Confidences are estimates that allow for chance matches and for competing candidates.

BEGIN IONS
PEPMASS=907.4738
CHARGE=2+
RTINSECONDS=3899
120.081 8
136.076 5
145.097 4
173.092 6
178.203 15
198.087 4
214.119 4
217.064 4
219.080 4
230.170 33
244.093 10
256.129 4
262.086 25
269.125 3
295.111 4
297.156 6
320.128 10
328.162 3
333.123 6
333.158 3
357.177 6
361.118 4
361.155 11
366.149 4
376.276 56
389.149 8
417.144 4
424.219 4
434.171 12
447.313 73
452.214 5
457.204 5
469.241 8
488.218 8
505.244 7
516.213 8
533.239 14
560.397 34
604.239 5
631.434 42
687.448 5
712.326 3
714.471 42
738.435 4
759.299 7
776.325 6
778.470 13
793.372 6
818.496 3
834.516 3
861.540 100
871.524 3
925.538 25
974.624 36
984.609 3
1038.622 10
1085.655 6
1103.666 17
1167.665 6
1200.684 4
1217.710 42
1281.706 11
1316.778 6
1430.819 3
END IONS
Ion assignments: 376.276 (y1); 447.313 (y2); 560.397 (y3); 631.434 (y4); 778.470 (y5); 925.538 (y6); 1038.622 (y7); 1167.665 (y8); 1281.706 (y9); 320.128 (b3); 434.171 (b4); 533.239 (b5); 776.325 (b7); 714.471 (y5-CH4SO); 861.540 (y6-CH4SO); 974.624 (y7-CH4SO); 1103.666 (y8-CH4SO); 1217.710 (y9-CH4SO); 1316.778 (y10-CH4SO); 1430.819 (y11-CH4SO); 417.144 (b4-NH3); 516.213 (b5-NH3); 759.299 (b7-NH3); 505.244 (a5); 214.119 (int. NV); 219.080 (int. SM); 244.093 (int. NE); 295.111 (int. FM(ox)); 328.162 (int. NVN); 333.123 (int. SMN); 357.177 (int. NEI); 366.149 (int. FM(ox)A); 457.204 (int. NVNE); 120.081 (imm(F)); 230.170 (cleaved tag)
Possible sequences:
- TSMNVNEIFM(ox)AIAK(tmt), probability 99%
PTMs: oxidation on M10 and a TMT 6/10/11-plex tag on K14 | Chemical formula: C76[13C]4H133N18[15N]O24S2 | Theoretical neutral mass: 1812.9317 Da | Error: +0.8 ppm | Matched intensity: 80% | Cleavages seen: 11 of 13 | Residues whose order the peaks leave open: T1-M3

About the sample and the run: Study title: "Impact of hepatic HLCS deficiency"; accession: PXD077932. Sample species: Mus musculus. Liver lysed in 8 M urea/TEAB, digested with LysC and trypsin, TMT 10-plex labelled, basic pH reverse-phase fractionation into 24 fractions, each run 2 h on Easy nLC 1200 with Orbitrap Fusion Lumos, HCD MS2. Peptides were produced with trypsin as the protease. Mass spectrometer Orbitrap Fusion Lumos, fragmentation HCD.